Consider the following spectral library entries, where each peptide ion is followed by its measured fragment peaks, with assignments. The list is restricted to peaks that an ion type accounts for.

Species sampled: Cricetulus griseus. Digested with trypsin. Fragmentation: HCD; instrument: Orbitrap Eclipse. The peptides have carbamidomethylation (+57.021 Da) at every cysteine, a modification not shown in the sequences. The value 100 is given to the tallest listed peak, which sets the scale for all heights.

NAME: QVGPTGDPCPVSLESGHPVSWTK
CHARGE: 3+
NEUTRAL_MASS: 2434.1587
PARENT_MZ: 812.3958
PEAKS
200.140 : 35.5 a2
211.108 : 7.8 b2-NH3
228.135 : 21.1 b2
230.096 : 10.3 int. PC-CO
238.119 : 8.0 int. GPT-H2O
248.161 : 8.4 y2
256.130 : 10.3 int. GPT
258.091 : 24.8 int. PC
371.157 : 16.3 int. PTGD
454.213 : 8.1 int. PCPV
466.231 : 13.1 b5-NH3
521.274 : 12.0 y4
637.296 : 15.8 b7-H2O
664.338 : 10.9 y12 2+
717.396 : 52.7 y6
717.680 : 14.3 y20 3+
736.687 : 17.3 y21 3+
762.398 : 38.1 y14 2+
806.392 : 36.2 p-H2O 3+
842.420 : 9.5 y15 2+
890.940 : 100.0 y16 2+
894.380 : 15.6 b9-H2O
911.475 : 11.2 y8
912.390 : 9.6 b9
948.456 : 10.4 y17 2+
976.965 : 20.3 y18 2+
998.508 : 21.2 y9
1027.488 : 9.8 y19 2+
1076.014 : 13.6 y20 2+
1104.526 : 42.7 y21 2+
1127.549 : 23.3 y10
1240.635 : 13.1 y11
1327.667 : 33.8 y12
1523.788 : 38.6 y14
1780.872 : 7.3 y16
How sure: secure

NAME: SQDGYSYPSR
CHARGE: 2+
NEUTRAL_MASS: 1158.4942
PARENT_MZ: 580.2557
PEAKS
136.076 : 6.6 immonium Y
175.119 : 11.5 y1
188.103 : 3.3 a2
198.088 : 3.4 b2-H2O
199.072 : 8.5 b2-NH3
216.098 : 37.3 b2
244.093 : 3.1 int. QD
314.099 : 7.3 b3-NH3
331.125 : 10.6 b3
342.178 : 6.2 y3-NH3
359.204 : 28.6 y3
371.121 : 3.5 b4-NH3
388.147 : 3.4 b4
522.268 : 15.2 y4
527.734 : 5.1 y9-H2O 2+
609.300 : 50.1 y5
772.363 : 15.0 y6
829.383 : 45.4 y7
926.400 : 4.5 y8-H2O
944.411 : 100.0 y8
1055.443 : 7.7 y9-NH3
How sure: secure

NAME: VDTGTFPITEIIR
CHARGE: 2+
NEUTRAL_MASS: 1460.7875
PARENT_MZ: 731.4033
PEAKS
159.077 : 1.4 int. TG
175.119 : 3.2 y1
187.108 : 2.8 a2
215.103 : 8.4 b2
217.082 : 2.4 int. DT
221.129 : 1.2 int. TF-CO
242.114 : 4.1 int. TGT-H2O
249.124 : 1.1 int. TF
260.125 : 3.9 int. TGT
288.204 : 2.1 y2
298.140 : 1.3 b3-H2O
316.151 : 3.2 b3
355.162 : 1.8 b4-H2O
373.173 : 1.3 b4
375.152 : 2.2 int. DTGT
401.288 : 2.5 y3
407.194 : 1.1 int. TGTF
421.262 : 6.7 y7 2+
456.210 : 5.9 b5-H2O
474.221 : 3.1 b5
494.796 : 4.1 y8 2+
530.331 : 2.6 y4
536.315 : 1.2 y9-H2O 2+
554.322 : 1.0 int. PITEI
593.294 : 1.3 a6
603.279 : 7.3 b6-H2O
615.349 : 4.3 y11-H2O 2+
621.289 : 3.9 b6
631.379 : 6.9 y5
672.863 : 1.7 y12-H2O 2+
722.397 : 3.5 p-H2O 2+
744.463 : 4.6 y6
824.491 : 1.3 y7-NH3
841.515 : 100.0 y7
988.584 : 27.1 y8
1089.631 : 9.4 y9
1128.642 : 1.3 y10-H2O
1146.653 : 11.9 y10
1247.700 : 6.5 y11
1362.727 : 2.9 y12
How sure: secure

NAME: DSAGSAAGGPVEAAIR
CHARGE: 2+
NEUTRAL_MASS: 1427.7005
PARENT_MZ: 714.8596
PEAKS
159.077 : 3.0 int. SA
175.119 : 7.1 y1
185.056 : 5.9 b2-H2O
198.088 : 5.2 int. SAG-H2O
203.066 : 4.5 b2
216.098 : 6.1 int. SAG
256.093 : 11.5 b3-H2O
274.104 : 4.4 b3
287.136 : 3.9 int. AGSA
288.203 : 3.0 y2
313.115 : 5.0 b4-H2O
331.125 : 10.4 b4
359.241 : 3.8 y3
400.147 : 7.1 b5-H2O
418.158 : 5.3 b5
430.278 : 8.2 y4
471.184 : 13.7 b6-H2O
489.195 : 7.1 b6
542.222 : 7.4 b7-H2O
559.321 : 6.0 y5
560.233 : 5.7 b7
599.244 : 2.6 b8-H2O
705.851 : 3.2 p-H2O 2+
755.442 : 25.2 y7
812.464 : 28.5 y8
869.485 : 100.0 y9
940.523 : 72.1 y10
1011.560 : 35.7 y11
1098.592 : 13.2 y12
1155.613 : 12.7 y13
How sure: secure

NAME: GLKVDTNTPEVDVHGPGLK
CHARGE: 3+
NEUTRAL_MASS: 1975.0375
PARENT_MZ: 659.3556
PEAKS
398.278 : 29.3 b4
471.294 : 46.5 y5
574.311 : 82.7 y11 2+
602.653 : 23.7 y17 3+
608.353 : 34.2 y6
653.351 : 18.1 p-H2O 3+
707.422 : 22.1 y7
728.396 : 24.5 b7
789.893 : 24.0 y15 2+
811.440 : 71.6 b8-H2O
822.448 : 47.6 y8
829.444 : 28.8 b8
839.428 : 20.6 y16 2+
921.517 : 37.6 y9
1032.552 : 63.4 y10-H2O
1050.559 : 21.4 y10
1147.613 : 100.0 y11
How sure: secure

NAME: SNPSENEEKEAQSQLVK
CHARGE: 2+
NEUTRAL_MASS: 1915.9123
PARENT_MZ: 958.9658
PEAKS
185.092 : 5.0 int. PS
202.082 : 24.1 b2
216.098 : 4.8 int. QS
244.093 : 3.4 int. EN
246.181 : 16.5 y2
296.125 : 10.6 int. PSE-H2O
314.135 : 5.5 int. PSE
329.183 : 3.9 int. KEA
359.266 : 11.0 y3
428.179 : 7.8 int. NPSE
497.200 : 6.4 b5-H2O
557.221 : 8.5 int. PSENE
574.357 : 14.5 y5
686.264 : 7.7 int. PSENEE
701.864 : 3.9 y12 2+
702.416 : 6.2 y6
715.809 : 3.6 b13 2+
758.298 : 5.9 b7
766.388 : 5.5 y13 2+
770.831 : 3.6 b14-H2O 2+
771.330 : 3.7 b14-NH3 2+
773.452 : 15.9 y7
779.835 : 5.0 b14 2+
801.384 : 3.5 y14-NH3 2+
809.902 : 4.2 y14 2+
836.379 : 5.5 b15 2+
849.424 : 8.8 y15-H2O 2+
849.918 : 16.5 y15-NH3 2+
858.427 : 100.0 y15 2+
902.496 : 17.7 y8
949.959 : 8.4 p-H2O 2+
950.456 : 19.4 p-NH3 2+
1030.591 : 15.3 y9
1144.479 : 4.9 b10
1159.634 : 14.3 y10
1215.517 : 4.4 b11
1288.674 : 8.6 y11
1343.574 : 5.3 b12
1385.683 : 4.6 y12-NH3
1402.718 : 13.2 y12
1403.719 : 14.3 y12 iso1
1531.762 : 4.9 y13
1532.760 : 5.1 y13 iso1
1558.652 : 3.7 b14
1618.794 : 4.7 y14
1619.794 : 6.1 y14 iso1
1715.841 : 4.9 y15
1716.851 : 6.1 y15 iso1
How sure: secure